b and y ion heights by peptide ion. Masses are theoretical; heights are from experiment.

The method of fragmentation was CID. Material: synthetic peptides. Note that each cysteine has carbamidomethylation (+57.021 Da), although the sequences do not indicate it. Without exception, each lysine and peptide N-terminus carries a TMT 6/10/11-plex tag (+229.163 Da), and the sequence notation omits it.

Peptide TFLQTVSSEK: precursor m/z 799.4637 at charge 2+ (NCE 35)
> (331.218 24) b1
> (376.276 44) y1
> (478.286 45) b2
> (504.282 1) y7^2+
> (505.318 19) y2
> (591.370 57) b3
> (592.350 50) y3
> (679.382 100) y4
> (719.429 66) b4
> (778.451 53) y5
> (820.477 36) b5
> (879.498 68) y6
> (919.545 40) b6
> (1006.577 21) b7
> (1007.557 60) y7
> (1093.609 8) b8
> (1120.641 34) y8
> (1222.652 23) b9
> (1267.710 30) y9

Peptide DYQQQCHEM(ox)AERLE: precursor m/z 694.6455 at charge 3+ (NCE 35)
> (345.197 22) b1
> (417.246 22) y3
> (508.260 22) b2
> (515.735 22) y8^2+
> (546.288 11) y4
> (595.267 22) b7^2+
> (595.750 33) y9^2+
> (617.325 22) y5
> (636.319 67) b3
> (659.779 100) y10^2+
> (733.306 11) b9^2+
> (764.378 56) b4
> (768.824 11) b10^2+
> (833.345 33) b11^2+
> (869.370 11) y13^2+
> (892.436 44) b5
> (893.403 44) y7
> (967.938 11) b13^2+
> (1030.462 22) y8
> (1052.467 33) b6

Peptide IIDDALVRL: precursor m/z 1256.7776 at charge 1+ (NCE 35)
> (456.338 2) b2
> (500.355 1) y4
> (571.365 99) b3
> (686.420 100) y6
> (757.429 12) b5
> (801.446 4) y7
> (870.513 23) b6
> (914.531 3) y8
> (969.582 26) b7
> (1125.683 60) b8

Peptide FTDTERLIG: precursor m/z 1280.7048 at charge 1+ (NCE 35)
> (377.239 2) b1
> (458.309 18) y4
> (478.286 3) b2
> (587.351 4) y5
> (593.313 26) b3
> (688.399 100) y6
> (694.361 5) b4
> (803.426 8) y7
> (823.404 16) b5
> (904.473 5) y8
> (979.505 33) b6
> (1092.589 18) b7
> (1205.673 33) b8